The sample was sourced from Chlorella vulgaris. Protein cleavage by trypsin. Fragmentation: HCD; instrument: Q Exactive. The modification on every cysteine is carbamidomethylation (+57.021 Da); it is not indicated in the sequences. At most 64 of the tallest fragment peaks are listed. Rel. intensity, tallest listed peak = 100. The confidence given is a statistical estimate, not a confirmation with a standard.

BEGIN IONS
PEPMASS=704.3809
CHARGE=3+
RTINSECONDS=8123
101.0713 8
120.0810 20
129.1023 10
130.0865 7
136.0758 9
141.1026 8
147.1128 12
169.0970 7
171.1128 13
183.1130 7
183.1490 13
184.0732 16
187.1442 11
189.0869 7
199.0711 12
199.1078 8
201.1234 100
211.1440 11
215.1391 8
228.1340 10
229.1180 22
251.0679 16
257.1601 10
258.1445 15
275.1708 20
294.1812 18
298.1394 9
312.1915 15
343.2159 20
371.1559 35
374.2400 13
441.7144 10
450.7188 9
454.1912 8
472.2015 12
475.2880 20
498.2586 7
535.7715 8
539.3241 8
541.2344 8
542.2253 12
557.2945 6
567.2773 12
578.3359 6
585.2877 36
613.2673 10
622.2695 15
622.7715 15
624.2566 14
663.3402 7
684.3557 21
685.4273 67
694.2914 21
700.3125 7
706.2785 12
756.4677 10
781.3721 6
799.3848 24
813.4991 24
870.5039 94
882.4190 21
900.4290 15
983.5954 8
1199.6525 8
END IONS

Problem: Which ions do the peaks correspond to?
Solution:
147.1128: y1
275.1708: y2
374.2400: y3
475.2880: y4
685.4273: y6
343.2159: y6 2+
756.4677: y7
870.5039: y9
983.5954: y10
1199.6525: y12
229.1180: b2
700.3125: b7
129.1023: y1-H2O
130.0865: y1-NH3
257.1601: y2-H2O
258.1445: y2-NH3
201.1234: a2
141.1026: int. AP-CO
169.0970: int. AP
171.1128: int. LG
183.1490: int. LP-CO
187.1442: int. TL-CO
199.1078: int. PT
211.1440: int. LP
215.1391: int. TL
228.1340: int. VQ
294.1812: int. LPT-H2O
312.1915: int. LPT
371.1559: int. PTGD
472.2015: int. PTGDT
585.2877: int. PTGDTL
101.0713: Imm-Q

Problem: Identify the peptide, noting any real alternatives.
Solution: DLPTGDTLVDTLGGAPLTVQK, 90%; alternatively DLPTGDTVLDTLGGAPLTVQK, 5%